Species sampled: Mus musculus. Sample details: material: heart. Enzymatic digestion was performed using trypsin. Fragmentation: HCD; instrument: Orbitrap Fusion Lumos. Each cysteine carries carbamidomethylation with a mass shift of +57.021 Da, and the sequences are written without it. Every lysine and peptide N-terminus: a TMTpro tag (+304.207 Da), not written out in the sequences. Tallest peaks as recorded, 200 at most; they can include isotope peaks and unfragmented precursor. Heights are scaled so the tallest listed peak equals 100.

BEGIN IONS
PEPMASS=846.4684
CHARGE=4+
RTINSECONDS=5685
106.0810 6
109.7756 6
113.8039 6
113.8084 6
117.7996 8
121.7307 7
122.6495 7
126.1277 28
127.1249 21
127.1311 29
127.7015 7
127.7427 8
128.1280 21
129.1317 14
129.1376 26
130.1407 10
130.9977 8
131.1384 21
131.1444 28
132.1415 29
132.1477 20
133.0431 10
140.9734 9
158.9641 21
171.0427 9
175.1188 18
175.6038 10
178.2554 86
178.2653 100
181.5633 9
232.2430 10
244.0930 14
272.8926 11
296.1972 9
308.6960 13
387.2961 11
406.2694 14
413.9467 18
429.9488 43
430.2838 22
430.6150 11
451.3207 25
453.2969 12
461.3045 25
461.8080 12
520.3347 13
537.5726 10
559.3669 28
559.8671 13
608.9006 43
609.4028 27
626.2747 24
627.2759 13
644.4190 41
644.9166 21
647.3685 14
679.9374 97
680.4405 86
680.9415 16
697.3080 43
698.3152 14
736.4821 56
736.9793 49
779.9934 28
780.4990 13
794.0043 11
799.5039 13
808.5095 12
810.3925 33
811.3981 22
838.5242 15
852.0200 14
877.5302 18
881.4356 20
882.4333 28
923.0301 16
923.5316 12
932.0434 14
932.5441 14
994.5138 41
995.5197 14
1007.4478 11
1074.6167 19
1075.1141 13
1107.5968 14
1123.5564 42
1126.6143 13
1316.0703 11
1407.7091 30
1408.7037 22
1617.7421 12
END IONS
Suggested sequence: SPKPVVAAISGSCLGGGLELAIACQYR, probability 99%
Modifications: only the fixed ones | Calculated mass: 3381.8398 Da | Source protein: Trifunctional enzyme subunit alpha, mitochondrial (Hadha, Q8BMS1) | Species: Mus musculus | Observed mass: 3381.844 Da | Order not shown by the fragments: S1-K3, P4-V5, G15-L18, C24-Y26
Fragment assignments: 175.1188 -> y1 +R | 626.2747 -> y4 +CQY | 697.3080 -> y5 +A | 810.3925 -> y6 +I | 881.4356 -> y7 +A | 994.5138 -> y8 +L | 1123.5564 -> y9 +E | 1407.7091 -> y13 | 461.3045 -> b3++ +SPK | 559.3669 -> b5++ +PV | 608.9006 -> b6++ +V | 644.4190 -> b7++ +A | 679.9374 -> b8++ +A | 736.4821 -> b9++ +I | 779.9934 -> b10++ +S | 808.5095 -> b11++ +G | 852.0200 -> b12++ +S | 932.0434 -> b13++ +C | 799.5039 -> b11-H2O++ | 923.0301 -> b13-H2O++ | 296.1972 -> internal-PVV | 133.0431 -> C(cam) immonium | 126.1277 -> tag reporter | 127.1249 -> tag reporter | 127.1311 -> tag reporter | 128.1280 -> tag reporter | 129.1317 -> tag reporter | 129.1376 -> tag reporter | 130.1407 -> tag reporter | 131.1384 -> tag reporter | 131.1444 -> tag reporter | 132.1415 -> tag reporter | 132.1477 -> tag reporter | 461.8080 -> b3++ isotope | 559.8671 -> b5++ isotope | 609.4028 -> b6++ isotope | 627.2759 -> y4 isotope | 644.9166 -> b7++ isotope | 680.4405 -> b8++ isotope | 680.9415 -> b8++ 2nd isotope | 698.3152 -> y5 isotope | 736.9793 -> b9++ isotope | 780.4990 -> b10++ isotope | 811.3981 -> y6 isotope | 923.5316 -> b13-H2O++ isotope | 932.5441 -> b13++ isotope | 995.5197 -> y8 isotope | 1408.7037 -> y13 isotope